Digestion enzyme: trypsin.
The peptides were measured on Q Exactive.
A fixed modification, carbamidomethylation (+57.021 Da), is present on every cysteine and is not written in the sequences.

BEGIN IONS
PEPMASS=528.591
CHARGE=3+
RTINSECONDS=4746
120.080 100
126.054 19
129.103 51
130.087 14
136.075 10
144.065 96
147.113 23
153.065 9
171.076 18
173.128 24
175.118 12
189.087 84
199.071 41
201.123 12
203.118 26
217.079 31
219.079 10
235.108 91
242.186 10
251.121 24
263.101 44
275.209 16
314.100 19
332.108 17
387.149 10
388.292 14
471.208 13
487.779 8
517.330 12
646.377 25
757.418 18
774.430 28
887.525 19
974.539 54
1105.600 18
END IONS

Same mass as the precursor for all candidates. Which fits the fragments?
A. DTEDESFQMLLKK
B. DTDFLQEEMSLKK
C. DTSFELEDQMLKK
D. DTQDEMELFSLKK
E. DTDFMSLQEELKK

(E)
Count the b and y ions that match: 4 for A, 6 for B, 4 for C, 4 for D and 12 for E.

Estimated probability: 99%
Peak annotations:
Imm-F: 120.080
y1-18: 129.103
y1-17: 130.087
y1: 147.113
int(SL-28): 173.128
a2: 189.087
b2-18: 199.071
int(SL): 201.123
b2: 217.079
int(MS): 219.079
int(DF-28): 235.108
int(LK): 242.186
int(DF): 263.101
y2: 275.209
b3-18: 314.100
b3: 332.108
int(QEE): 387.149
y3: 388.292
y8^2: 487.779
y4: 517.330
y5: 646.377
y6-17: 757.418
y6: 774.430
y7: 887.525
y8: 974.539
y9: 1105.600